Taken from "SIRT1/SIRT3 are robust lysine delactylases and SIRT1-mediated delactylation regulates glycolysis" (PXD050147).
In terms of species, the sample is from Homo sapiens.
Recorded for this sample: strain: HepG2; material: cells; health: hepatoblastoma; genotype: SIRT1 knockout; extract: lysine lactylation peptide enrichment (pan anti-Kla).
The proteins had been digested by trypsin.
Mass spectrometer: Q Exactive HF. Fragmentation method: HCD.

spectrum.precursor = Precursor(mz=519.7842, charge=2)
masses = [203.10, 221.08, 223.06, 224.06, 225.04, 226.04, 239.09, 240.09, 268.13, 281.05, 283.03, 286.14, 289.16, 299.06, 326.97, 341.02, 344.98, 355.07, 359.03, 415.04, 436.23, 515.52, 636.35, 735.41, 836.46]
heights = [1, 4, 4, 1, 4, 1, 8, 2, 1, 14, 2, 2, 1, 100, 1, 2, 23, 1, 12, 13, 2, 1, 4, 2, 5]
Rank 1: TTTVK(lac)FNR [tentative]
Observed mass: 1037.554 Da
Fragment ions: 203.10 = b2 | 286.14 = b3-18 | 289.16 = y2 | 436.23 = y3 | 636.35 = y4 | 735.41 = y5 | 836.46 = y6